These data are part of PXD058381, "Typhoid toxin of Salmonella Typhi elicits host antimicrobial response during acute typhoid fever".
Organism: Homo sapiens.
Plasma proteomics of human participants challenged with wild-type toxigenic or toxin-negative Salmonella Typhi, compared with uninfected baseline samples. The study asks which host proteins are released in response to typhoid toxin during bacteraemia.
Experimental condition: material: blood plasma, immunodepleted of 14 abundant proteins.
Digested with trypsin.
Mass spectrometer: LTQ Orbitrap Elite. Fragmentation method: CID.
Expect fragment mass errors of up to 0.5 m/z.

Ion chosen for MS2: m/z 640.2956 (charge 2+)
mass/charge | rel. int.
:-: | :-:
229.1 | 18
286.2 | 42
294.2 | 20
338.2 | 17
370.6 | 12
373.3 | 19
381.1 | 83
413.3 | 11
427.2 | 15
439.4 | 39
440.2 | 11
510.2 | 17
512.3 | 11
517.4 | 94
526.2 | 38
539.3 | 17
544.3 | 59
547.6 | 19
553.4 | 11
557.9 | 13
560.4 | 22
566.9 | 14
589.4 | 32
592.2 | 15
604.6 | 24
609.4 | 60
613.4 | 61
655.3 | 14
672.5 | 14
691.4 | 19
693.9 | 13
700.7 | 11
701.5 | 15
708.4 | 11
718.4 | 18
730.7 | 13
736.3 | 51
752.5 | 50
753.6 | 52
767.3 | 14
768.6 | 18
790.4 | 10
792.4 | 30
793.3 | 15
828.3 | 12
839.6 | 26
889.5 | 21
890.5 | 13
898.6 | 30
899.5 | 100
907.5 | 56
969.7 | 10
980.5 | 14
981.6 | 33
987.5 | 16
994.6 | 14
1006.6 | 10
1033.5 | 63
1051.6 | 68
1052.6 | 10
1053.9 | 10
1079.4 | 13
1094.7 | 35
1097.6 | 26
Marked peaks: {"y2+ +FK": 294.2, "y3+ +S": 381.1, "y4+ +Y": 544.3, "y5+ +F": 691.4, "y6+ +T": 792.4, "y7+ +D": 907.5, "y8+ +S": 994.6, "y9+ +G": 1051.6, "y9++": 526.2, "b2+ +[+27.9949]-TV": 229.1, "b3+ +G": 286.2, "b4+ +S": 373.3, "b6+ +DT": 589.4, "b7+ +F": 736.3, "b8+ +Y": 899.5, "y7-H2O+": 889.5, "b7-H2O+": 718.4, "y6+ isotope": 793.3, "y9+ isotope": 1052.6}
First choice: [+27.9949]-TVGSDTFYSFK
Confidence: very likely
Precursor error: -0.1 ppm
Share of listed intensity explained: 41%
Bond coverage: 8 of 10
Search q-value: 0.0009
Protein: Kininogen-1 (KNG1, P01042)
Protein's organism: Homo sapiens
Measured neutral mass: 1278.577 Da